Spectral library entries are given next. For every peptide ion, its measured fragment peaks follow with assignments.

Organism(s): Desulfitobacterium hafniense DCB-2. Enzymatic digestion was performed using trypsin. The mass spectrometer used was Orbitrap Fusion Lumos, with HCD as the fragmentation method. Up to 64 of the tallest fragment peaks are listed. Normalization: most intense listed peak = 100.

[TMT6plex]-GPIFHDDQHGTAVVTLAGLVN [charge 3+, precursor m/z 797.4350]
110.07[21] (immonium H)
133.06[35] (y1)
143.12[9]
178.25[17]
185.17[6]
187.15[11]
215.10[12] (y2-NH3)
230.17[13] (cleaved tag)
232.13[27] (y2)
242.15[9] (internal LAG)
287.19[10] (b1)
329.24[7]
445.23[7]
469.34[10] (a3)
472.90[24]
478.91[24]
496.58[22]
496.92[25]
497.33[21] (b3)
502.59[49]
506.26[19] (b7++)
514.78[7]
526.28[18]
535.61[20]
556.30[7]
568.97[7]
570.29[18] (b8++)
596.31[28]
596.65[36]
602.32[10]
616.41[8] (a4)
624.83[30]
638.82[34] (b9++)
644.40[27] (b4)
667.33[35] (b10++)
694.85[9]
695.85[13]
696.47[8]
699.85[7]
703.86[11]
708.85[60] (b11-H2O++)
717.86[43] (b11++)
731.36[13]
731.86[14]
739.38[13]
744.37[61] (b12-H2O++)
753.38[100] (b12++)
769.53[8]
781.46[12] (b5)
788.91[27]
793.91[10] (b13-H2O++)
802.91[90] (b13++)
838.45[7]
852.45[32] (b14++)
884.96[9]
893.96[66] (b15-H2O++)
894.47[82] (b15-H2O++ isotope)
896.49[25] (b6)
902.97[9] (b15++)
951.01[6] (b16-NH3++)
1011.52[46] (b7)
1111.58[6] (a8)
1139.58[35] (b8)
1276.64[7] (b9)
Confidence in the match: high

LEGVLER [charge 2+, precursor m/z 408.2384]
102.06[16] (immonium E)
110.07[5]
112.09[3] (immonium R-NH3)
115.09[4]
116.07[8]
136.08[11]
141.07[3]
144.09[10]
147.11[3]
152.11[4]
154.06[3]
157.10[7] (internal GV)
158.09[13] (y1-NH3)
167.16[3]
169.06[7] (internal EG-H2O)
170.12[4]
172.07[4]
174.08[5]
175.12[73] (y1)
178.25[9]
185.17[3]
187.07[11] (internal EG)
197.13[5]
201.09[7]
215.14[78] (a2)
225.16[4]
226.12[5]
227.10[4]
230.17[15]
240.14[5]
243.14[39] (b2)
251.12[3]
252.10[3]
256.11[33]
268.13[5] (internal EGV-H2O)
269.13[19]
270.18[11] (internal GVL)
271.12[9]
286.14[14] (internal EGV)
287.14[22] (y2-NH3)
288.20[3]
289.13[3]
300.16[5] (b3)
304.16[15] (y2)
310.18[5]
315.26[2]
317.20[3]
343.26[6]
344.22[3]
344.74[2]
353.22[3]
371.23[3]
376.28[6]
382.21[10]
400.22[18] (y3-NH3)
417.25[26] (y3)
442.33[4]
516.32[8] (y4)
538.30[3]
556.31[5] (y5-NH3)
573.34[100] (y5)
586.38[2]
684.37[11] (y6-H2O)
702.38[48] (y6)
Confidence in the match: high